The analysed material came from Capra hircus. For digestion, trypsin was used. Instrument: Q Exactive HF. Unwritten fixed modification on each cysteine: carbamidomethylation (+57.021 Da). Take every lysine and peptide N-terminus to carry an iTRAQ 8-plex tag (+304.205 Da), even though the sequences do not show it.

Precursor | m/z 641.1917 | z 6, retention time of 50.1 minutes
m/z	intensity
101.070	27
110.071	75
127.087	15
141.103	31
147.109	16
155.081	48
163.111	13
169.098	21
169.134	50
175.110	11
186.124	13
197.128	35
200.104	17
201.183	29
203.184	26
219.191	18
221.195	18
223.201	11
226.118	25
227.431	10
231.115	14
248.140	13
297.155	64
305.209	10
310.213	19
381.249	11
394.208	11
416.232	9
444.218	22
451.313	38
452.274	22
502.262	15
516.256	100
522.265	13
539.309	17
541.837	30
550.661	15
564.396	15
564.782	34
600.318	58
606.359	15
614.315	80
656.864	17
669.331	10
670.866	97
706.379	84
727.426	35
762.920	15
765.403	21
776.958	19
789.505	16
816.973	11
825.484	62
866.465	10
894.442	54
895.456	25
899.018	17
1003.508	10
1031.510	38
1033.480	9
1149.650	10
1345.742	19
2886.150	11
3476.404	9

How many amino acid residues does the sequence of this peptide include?
It has 29 residues.

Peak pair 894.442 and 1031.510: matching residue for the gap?
Difference 137.068, in line with histidine (H) (residue mass 137.059).

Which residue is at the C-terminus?
K, lysine.

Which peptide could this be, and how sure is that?
FSPEEHPVLALPGAPAQFPVLEEHRPLQK (0.98)

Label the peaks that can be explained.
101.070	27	Q immonium
110.071	75	H immonium
127.087	15	internal PG-CO
141.103	31	internal AP-CO
147.109	16	none
155.081	48	internal PG
163.111	13	none
169.098	21	internal AP
169.134	50	internal PV-CO
175.110	11	none
186.124	13	none
197.128	35	internal PV
200.104	17	internal AQ
201.183	29	none
203.184	26	none
219.191	18	none
221.195	18	none
223.201	11	none
226.118	25	internal PGA
227.431	10	none
231.115	14	none
248.140	13	none
297.155	64	internal PAQ
305.209	10	cleaved tag
310.213	19	internal PVL
381.249	11	internal PVLA
394.208	11	internal PGAPA
416.232	9	none
444.218	22	none
451.313	38	y1
452.274	22	b1
502.262	15	none
516.256	100	b6++
522.265	13	internal PGAPAQ
539.309	17	b2
541.837	30	y6++
550.661	15	y11+++
564.396	15	none
564.782	34	b7++
600.318	58	none
606.359	15	y7++
614.315	80	b8++
656.864	17	none
669.331	10	none
670.866	97	b9++
706.379	84	b10++
727.426	35	y9++
762.920	15	b11++
765.403	21	b4
776.958	19	y10++
789.505	16	y4
816.973	11	y11-NH3++
825.484	62	y11++
866.465	10	b14-H2O++
894.442	54	b5
895.456	25	none
899.018	17	y12++
1003.508	10	a6
1031.510	38	b6
1033.480	9	none
1149.650	10	none
1345.742	19	none
2886.150	11	none
3476.404	9	none